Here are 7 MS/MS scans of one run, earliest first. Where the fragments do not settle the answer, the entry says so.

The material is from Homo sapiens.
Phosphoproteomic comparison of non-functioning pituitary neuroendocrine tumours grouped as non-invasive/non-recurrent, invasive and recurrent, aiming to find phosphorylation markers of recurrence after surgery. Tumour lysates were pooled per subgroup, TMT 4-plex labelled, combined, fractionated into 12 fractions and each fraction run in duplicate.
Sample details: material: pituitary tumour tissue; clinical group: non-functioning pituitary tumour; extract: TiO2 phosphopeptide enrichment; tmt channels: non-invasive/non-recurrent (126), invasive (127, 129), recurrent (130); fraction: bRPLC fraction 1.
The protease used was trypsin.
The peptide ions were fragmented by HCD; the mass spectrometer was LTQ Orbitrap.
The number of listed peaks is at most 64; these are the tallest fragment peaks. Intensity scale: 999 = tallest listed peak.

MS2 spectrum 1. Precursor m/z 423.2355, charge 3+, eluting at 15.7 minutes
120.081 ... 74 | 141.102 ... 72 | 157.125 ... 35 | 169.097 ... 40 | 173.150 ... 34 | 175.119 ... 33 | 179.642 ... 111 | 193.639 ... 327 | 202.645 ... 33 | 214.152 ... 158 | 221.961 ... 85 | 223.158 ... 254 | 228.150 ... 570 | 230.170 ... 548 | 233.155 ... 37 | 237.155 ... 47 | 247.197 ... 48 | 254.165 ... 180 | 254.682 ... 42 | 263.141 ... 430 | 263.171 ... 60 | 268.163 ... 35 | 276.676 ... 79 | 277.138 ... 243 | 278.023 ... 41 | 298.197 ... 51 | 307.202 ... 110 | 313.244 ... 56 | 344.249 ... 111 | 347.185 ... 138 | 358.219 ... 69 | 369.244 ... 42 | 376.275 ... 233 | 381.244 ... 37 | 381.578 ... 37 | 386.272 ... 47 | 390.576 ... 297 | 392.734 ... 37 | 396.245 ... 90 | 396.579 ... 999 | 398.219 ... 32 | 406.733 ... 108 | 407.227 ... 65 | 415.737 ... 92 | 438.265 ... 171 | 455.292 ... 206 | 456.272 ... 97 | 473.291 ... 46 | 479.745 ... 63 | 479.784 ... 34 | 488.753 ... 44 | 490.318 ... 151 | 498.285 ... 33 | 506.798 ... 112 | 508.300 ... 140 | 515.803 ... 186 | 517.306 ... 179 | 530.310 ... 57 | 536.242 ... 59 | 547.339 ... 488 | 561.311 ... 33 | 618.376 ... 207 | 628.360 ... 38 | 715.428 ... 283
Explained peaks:
* 376.275 = y1 +K(+229.16)
* 490.318 = y2 +N
* 547.339 = y3 +G
* 618.376 = y4 +A
* 715.428 = y5 +P
* 358.219 = y5++
* 386.272 = b1 +(+229.16)-R
* 193.639 = b1++
* 277.138 = b2++ +S(+79.97)
* 473.291 = y2-NH3
* 530.310 = y3-NH3
* 455.292 = b2-H3PO4
* 536.242 = b2-NH3
* 228.150 = b2-H3PO4++
* 276.676 = b3-H3PO4++
* 390.576 = prec-H3PO4+++
* 230.170 = whole tag
Sequence: (+229.16)-RS(+79.97)PAGNK(+229.16)
Estimated probability: 99%
Precursor mass error: -0.4 ppm; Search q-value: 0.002; Protein match: FERM, ARHGEF and pleckstrin domain-containing protein 1 (FARP1, Q9Y4F1); Position in protein: 432-438; Protein's organism: Homo sapiens; Stretches of unproven order: none

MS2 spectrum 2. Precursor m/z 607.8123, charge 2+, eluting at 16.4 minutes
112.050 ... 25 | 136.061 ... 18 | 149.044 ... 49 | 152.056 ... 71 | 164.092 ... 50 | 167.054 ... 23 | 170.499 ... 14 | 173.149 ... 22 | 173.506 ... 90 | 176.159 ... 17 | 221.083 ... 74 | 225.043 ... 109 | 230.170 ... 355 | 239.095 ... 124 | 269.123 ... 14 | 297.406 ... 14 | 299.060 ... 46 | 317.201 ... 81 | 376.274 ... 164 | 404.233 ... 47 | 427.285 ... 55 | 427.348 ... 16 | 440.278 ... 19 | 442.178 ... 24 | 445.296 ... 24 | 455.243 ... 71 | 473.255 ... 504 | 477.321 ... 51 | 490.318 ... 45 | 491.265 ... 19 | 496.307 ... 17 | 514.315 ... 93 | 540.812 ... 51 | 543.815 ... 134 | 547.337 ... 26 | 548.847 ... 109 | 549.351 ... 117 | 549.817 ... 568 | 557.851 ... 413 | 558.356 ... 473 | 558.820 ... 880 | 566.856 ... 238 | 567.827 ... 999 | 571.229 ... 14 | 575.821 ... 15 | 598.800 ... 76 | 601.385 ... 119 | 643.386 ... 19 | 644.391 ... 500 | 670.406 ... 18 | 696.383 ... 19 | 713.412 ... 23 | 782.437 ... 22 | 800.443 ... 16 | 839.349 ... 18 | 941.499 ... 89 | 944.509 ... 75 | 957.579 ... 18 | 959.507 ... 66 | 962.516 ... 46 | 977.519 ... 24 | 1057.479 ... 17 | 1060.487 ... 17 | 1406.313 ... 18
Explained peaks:
* 376.274 = y1 +K(+229.16)
* 490.318 = y2 +N
* 547.337 = y3 +G
* 644.391 = y4 +P
* 317.201 = b1 +(+229.16)-S
* 404.233 = b2 +S
* 571.229 = b3 +S(+79.97)
* 839.349 = b6 +PGN
* 713.412 = y5-H3PO4
* 800.443 = y6-H3PO4
* 473.255 = b3-H3PO4
* 558.820 = prec-H3PO4++
* 598.800 = prec-H2O++
* 269.123 = PGN internal
* 230.170 = whole tag
Sequence: (+229.16)-SSS(+79.97)PGNK(+229.16)
Estimated probability: 99%
Precursor mass error: -0.8 ppm; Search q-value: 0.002; Protein match: Probable ATP-dependent RNA helicase DDX46 (DDX46, Q7L014); Position in protein: 104-110; Protein's organism: Homo sapiens; Stretches of unproven order: none

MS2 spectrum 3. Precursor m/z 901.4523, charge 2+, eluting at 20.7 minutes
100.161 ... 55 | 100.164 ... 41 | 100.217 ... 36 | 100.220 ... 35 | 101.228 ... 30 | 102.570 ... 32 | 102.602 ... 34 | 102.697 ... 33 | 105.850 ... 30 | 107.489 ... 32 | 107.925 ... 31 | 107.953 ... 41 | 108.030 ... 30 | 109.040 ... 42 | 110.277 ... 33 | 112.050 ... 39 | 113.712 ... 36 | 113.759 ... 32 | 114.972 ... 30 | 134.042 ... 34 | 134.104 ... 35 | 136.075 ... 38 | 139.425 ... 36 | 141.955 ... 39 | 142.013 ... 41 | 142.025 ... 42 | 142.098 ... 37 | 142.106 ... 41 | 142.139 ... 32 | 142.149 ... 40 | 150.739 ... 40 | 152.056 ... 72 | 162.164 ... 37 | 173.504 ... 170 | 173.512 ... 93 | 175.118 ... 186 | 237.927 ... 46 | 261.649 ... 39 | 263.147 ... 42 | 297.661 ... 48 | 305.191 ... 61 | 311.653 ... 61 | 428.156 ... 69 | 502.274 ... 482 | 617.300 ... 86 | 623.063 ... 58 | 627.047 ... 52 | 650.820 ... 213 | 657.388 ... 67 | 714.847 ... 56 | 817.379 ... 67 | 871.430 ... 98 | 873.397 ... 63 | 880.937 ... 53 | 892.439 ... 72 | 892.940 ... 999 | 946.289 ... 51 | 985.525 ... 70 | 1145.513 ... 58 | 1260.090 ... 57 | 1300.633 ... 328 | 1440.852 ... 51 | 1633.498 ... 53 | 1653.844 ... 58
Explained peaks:
* 175.118 = y1 +R
* 502.274 = y4 +QQA
* 617.300 = y5 +D
* 817.379 = y7 +AE
* 1145.513 = y10 +AQE
* 657.388 = b4
* 985.525 = b7 +AQE
* 1300.633 = b10 +AED
* 650.820 = b10++
* 714.847 = b11++ +Q
* 892.439 = prec-H2O++
* 892.940 = prec-NH3++
Sequence: (+229.16)-ARAEAQEAEDQQAR
Estimated probability: 90%
Precursor mass error: -0.9 ppm; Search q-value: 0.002; Protein match: ProSAAS (PCSK1N, Q9UHG2); Position in protein: 91-104; Protein's organism: Homo sapiens; Stretches of unproven order: A1-E4, A5-E7, A8-E9, Q12-A13

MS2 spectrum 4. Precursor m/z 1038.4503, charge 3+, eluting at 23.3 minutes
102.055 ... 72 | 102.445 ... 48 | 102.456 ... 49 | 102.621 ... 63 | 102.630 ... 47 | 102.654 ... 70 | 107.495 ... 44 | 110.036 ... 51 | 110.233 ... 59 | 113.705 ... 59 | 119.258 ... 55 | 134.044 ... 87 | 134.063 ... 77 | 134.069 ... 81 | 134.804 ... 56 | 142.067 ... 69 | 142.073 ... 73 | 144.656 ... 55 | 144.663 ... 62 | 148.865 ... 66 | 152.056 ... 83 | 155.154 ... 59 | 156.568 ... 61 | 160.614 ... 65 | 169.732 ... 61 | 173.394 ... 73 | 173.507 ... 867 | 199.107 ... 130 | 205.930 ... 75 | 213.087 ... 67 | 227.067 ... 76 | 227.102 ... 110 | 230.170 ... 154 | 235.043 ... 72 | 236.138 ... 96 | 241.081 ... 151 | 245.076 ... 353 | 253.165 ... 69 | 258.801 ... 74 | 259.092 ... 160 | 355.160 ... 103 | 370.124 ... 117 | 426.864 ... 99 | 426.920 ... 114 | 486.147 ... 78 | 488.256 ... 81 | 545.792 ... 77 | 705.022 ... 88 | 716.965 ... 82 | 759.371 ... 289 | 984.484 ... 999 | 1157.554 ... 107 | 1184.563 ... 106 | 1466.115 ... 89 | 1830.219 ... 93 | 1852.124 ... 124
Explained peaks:
* 488.256 = y5
* 759.371 = y8 +EAA
* 984.484 = y10 +PQ
* 1184.563 = y12 +AE
* 1157.554 = y20++
* 227.102 = b2-H2O
* 355.160 = EPQ internal
* 102.055 = imm E
* 230.170 = whole tag
Sequence: (+42.01)-TTES(+79.97)GSDSESK(+229.16)PDQEAEPQEAAGAQGR
Estimated probability: 25%
Lower-ranked matches: (+42.01)-TT(+79.97)ESGSDSESK(+229.16)PDQEAEPQEAAGAQGR (prob. 10%); (+42.01)-TTESGS(+79.97)DSESK(+229.16)PDQEAEPQEAAGAQGR (prob. 10%); (+42.01)-T(+79.97)TESGSDSESK(+229.16)PDQEAEPQEAAGAQGR (prob. 10%)

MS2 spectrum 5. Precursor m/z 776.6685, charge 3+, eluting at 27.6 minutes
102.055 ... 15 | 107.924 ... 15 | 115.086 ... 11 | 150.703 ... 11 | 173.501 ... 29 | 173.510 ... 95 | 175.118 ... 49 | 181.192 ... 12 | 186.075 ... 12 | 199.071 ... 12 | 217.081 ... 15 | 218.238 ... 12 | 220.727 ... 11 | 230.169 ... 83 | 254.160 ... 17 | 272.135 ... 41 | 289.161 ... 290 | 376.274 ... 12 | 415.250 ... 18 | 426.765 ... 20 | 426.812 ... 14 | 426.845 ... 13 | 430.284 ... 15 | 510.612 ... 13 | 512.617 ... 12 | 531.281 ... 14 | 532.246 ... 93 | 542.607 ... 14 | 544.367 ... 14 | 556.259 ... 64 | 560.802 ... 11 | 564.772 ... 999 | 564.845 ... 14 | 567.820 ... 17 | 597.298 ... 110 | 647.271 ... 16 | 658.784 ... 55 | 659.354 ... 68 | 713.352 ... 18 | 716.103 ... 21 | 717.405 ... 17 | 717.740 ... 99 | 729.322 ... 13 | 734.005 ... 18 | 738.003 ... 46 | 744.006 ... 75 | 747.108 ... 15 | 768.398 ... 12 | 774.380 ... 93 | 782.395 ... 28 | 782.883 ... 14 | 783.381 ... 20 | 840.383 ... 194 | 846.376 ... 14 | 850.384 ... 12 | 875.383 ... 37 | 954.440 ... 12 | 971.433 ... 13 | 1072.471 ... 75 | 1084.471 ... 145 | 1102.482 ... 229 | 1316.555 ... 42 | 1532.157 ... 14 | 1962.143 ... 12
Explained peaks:
* 175.118 = y1 +R
* 289.161 = y2 +N
* 532.246 = y4 +QD
* 647.271 = y5 +D
* 875.383 = y7 +DI
* 564.772 = y9++ +PR
* 430.284 = b2 +(+229.16)-SL
* 659.354 = b4 +ND
* 774.380 = b5 +D
* 272.135 = y2-NH3
* 556.259 = y9-NH3++
* 1102.482 = b9-H3PO4
* 971.433 = b16-H3PO4++
* 744.006 = prec-H3PO4+++
* 254.160 = PR internal
* 597.298 = PRDID internal
* 230.169 = whole tag
Sequence: (+229.16)-SLNDDGS(+79.97)SDPRDIDQDNR
Estimated probability: 50%
Lower-ranked matches: (+229.16)-SLNDDGSS(+79.97)DPRDIDQDNR (prob. 50%)
Protein match: Atrophin-1 (ATN1, P54259); Position in protein: 112-129; Protein's organism: Homo sapiens

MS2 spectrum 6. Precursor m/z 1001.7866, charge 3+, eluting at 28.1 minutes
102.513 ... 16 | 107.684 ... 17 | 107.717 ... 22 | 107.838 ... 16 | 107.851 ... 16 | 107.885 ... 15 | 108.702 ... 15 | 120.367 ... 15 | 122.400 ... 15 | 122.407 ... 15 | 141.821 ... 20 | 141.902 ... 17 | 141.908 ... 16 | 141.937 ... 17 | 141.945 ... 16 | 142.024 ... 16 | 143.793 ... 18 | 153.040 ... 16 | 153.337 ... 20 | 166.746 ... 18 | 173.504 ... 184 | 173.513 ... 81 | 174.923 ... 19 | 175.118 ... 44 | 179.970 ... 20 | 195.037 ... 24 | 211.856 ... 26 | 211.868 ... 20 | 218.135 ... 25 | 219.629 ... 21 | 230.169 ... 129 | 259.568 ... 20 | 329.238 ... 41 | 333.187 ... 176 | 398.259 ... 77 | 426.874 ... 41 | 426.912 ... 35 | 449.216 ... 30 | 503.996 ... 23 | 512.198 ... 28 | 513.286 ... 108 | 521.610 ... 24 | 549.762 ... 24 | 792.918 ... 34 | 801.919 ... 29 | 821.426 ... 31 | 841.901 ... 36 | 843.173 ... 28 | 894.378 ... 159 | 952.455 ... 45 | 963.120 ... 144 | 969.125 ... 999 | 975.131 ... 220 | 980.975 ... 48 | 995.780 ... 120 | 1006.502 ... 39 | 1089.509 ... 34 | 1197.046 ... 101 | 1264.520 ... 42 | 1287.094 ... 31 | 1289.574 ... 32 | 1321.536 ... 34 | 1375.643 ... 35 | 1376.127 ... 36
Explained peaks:
* 175.118 = y1 +R
* 333.187 = y3 +AS
* 894.378 = y8
* 1264.520 = y12
* 1321.536 = y13 +G
* 952.455 = y16++ +PQK(+229.16)
* 980.975 = y17++ +G
* 1197.046 = y21++
* 329.238 = b1 +(+229.16)-V
* 841.901 = b11++
* 398.259 = b2-H3PO4
* 513.286 = b3-H3PO4
* 792.918 = b11-H3PO4++
* 821.426 = b12-H3PO4++
* 1006.502 = b16-H3PO4++
* 1287.094 = b21-H3PO4++
* 969.125 = prec-H3PO4+++
* 995.780 = prec-H2O+++
* 230.169 = whole tag
Sequence: (+229.16)-VS(+79.97)DSESEGPQK(+229.16)GPASDSETEDASR
Estimated probability: 90%
Precursor mass error: -0.5 ppm; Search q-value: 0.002; Protein match: Protein IWS1 homolog (IWS1, Q96ST2); Position in protein: 299-322; Protein's organism: Homo sapiens; Stretches of unproven order: S2-D3, S4-E7, P9-K11, P13-D16, S17-D21, A22-S23

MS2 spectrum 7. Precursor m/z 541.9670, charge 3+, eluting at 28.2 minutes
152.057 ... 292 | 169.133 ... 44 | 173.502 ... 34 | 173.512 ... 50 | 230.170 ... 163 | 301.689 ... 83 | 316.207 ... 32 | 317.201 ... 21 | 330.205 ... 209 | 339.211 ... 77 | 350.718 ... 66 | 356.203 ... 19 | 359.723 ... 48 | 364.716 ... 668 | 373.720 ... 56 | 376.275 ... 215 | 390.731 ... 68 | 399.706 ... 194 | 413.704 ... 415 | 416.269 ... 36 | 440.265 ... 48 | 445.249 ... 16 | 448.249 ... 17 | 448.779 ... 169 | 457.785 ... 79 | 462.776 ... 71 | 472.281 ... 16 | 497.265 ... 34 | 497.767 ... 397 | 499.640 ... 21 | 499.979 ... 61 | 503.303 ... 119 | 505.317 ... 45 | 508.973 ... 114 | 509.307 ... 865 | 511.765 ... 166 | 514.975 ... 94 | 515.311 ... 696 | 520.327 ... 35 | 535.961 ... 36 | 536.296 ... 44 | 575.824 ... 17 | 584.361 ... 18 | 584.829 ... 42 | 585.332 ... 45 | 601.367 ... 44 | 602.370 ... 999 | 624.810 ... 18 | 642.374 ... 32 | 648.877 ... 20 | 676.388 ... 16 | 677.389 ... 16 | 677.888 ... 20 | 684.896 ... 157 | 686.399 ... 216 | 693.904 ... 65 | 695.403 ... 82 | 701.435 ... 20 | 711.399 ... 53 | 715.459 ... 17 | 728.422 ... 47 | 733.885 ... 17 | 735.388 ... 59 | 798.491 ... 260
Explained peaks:
* 376.275 = y1 +K(+229.16)
* 505.317 = y2 +E
* 602.370 = y3 +P
* 301.689 = y3++
* 701.435 = y4 +V
* 798.491 = y5 +P
* 317.201 = b1 +(+229.16)-S
* 416.269 = b2 +V
* 503.303 = b3 +S
* 330.205 = b4++ +R
* 413.704 = b5++ +S(+79.97)
* 511.765 = b7++ +PV
* 624.810 = b9++ +PE
* 584.361 = y3-H2O
* 642.374 = b4-NH3
* 728.422 = b5-H3PO4
* 364.716 = b5-H3PO4++
* 462.776 = b7-H3PO4++
* 575.824 = b9-H3PO4++
* 509.307 = prec-H3PO4+++
* 535.961 = prec-H2O+++
* 536.296 = prec-NH3+++
* 230.170 = whole tag
Sequence: (+229.16)-SVSRS(+79.97)PVPEK(+229.16)
Estimated probability: 99%
Precursor mass error: -0.4 ppm; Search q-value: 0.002; Protein match: Serine/arginine-rich splicing factor 5 (SRSF5, Q13243); Position in protein: 229-238; Protein's organism: Homo sapiens; Stretches of unproven order: none